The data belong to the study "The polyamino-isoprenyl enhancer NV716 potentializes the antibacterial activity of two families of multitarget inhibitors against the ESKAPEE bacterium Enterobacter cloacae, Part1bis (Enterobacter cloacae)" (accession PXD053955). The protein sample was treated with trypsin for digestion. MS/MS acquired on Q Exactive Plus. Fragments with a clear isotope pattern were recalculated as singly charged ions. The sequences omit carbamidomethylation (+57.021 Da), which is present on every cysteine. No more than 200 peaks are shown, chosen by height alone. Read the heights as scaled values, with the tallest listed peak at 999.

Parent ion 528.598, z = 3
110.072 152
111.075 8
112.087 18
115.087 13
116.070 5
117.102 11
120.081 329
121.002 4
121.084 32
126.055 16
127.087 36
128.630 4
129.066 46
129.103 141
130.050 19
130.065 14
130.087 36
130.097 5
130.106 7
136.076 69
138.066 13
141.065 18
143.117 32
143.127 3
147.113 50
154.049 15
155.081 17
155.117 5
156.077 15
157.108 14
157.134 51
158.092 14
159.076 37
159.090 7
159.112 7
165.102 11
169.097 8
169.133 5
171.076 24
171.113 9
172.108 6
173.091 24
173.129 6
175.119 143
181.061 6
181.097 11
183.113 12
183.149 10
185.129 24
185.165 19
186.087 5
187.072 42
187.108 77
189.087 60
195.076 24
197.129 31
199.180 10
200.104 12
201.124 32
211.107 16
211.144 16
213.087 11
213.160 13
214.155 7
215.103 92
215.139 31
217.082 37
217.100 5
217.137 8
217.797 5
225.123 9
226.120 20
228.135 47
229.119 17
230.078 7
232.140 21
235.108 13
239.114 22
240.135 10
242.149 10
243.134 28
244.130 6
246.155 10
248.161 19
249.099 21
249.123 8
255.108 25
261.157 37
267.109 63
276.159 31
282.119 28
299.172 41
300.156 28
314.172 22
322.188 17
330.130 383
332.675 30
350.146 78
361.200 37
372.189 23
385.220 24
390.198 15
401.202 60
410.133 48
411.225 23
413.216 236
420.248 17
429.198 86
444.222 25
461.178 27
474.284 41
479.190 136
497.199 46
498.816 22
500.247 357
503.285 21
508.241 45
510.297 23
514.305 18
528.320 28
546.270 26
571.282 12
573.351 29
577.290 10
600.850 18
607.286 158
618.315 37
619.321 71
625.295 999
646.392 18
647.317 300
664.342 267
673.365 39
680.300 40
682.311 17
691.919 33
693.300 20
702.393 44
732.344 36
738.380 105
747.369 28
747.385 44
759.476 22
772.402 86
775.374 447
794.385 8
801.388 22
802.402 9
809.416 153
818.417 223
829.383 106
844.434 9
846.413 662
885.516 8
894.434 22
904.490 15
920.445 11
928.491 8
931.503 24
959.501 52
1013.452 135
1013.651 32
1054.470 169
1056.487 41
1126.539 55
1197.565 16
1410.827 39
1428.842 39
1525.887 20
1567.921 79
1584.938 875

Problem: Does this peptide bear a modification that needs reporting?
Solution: No modification to report.

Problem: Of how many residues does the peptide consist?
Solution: It contains 13 residues.

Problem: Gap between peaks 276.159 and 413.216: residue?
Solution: Subtraction gives 137.057, which matches the residue mass of histidine (H) (137.059).

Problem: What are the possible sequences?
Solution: DRIDFQALPDHEK (confidence 99%)

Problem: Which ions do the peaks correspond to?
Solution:
ion	m/z
immonium H	110.07
immonium H iso1	111.08
immonium R-NH3	112.09
immonium F	120.08
immonium F iso1	121.08
y1-H2O	129.10
y1-NH3	130.09
y1	147.11
internal AL-CO	157.13
internal QA-CO	172.11
internal LP-CO	183.15
internal AL	185.13
internal QA	200.10
internal ID-CO	201.12
internal LP	211.14
internal PD	213.09
internal ID	229.12
internal HE-CO	239.11
internal HE-H2O	249.10
b2-NH3	255.11
internal HE	267.11
y2	276.16
internal PDH	350.15
b3	385.22
y3	413.22
internal PDHE	479.19
b4	500.25
b10-H2O^2	577.29
y5-H2O	607.29
a5	619.32
y5	625.30
b5	647.32
y6	738.38
a6	747.39
b6	775.37
y7	809.42
a7	818.42
b7-NH3	829.38
b7	846.41
y8-NH3	920.45
a8	931.50
b8	959.50

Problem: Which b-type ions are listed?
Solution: b3, b4, b5, b6, b7 and b8.

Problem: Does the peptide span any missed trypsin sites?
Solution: The peptide has 1, after R2.